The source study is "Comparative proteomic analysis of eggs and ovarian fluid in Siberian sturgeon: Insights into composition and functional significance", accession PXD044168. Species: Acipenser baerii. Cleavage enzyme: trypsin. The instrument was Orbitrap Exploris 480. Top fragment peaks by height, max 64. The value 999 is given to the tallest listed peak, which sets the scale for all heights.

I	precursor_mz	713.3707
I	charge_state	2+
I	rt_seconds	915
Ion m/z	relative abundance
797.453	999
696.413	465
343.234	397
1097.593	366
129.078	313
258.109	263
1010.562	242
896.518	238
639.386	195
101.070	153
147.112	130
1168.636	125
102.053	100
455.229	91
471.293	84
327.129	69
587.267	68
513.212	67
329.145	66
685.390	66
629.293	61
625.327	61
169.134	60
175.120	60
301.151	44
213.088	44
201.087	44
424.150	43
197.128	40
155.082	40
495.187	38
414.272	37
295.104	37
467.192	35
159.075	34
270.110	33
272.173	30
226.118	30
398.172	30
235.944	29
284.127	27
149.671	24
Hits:
  GAEASNVTGPAGAPVK 99%
Calculated mass: 1424.7260 Da | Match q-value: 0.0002 | Source protein: Y-box-binding protein 2-B-like isoform X1 (ybx2-a, A0AAD8CPE4) | Precursor neutral mass: 1424.727 Da
Fragment matches: 797.45 -> y9, 696.41 -> y8, 343.23 -> y3, 1097.59 -> y12, 258.11 -> b3, 1010.56 -> y11, 896.52 -> y10, 639.39 -> y7, 101.07 -> a2, 147.11 -> y1, 1168.64 -> y13, 471.29 -> y5, 329.15 -> b4, 629.29 -> b7, 169.13 -> int(PV-CO), 301.15 -> a4, 201.09 -> int(AE), 197.13 -> int(PV), 155.08 -> int(GP), 414.27 -> y4, 159.08 -> int(AS), 226.12 -> int(GPA), 398.17 -> b5-H2O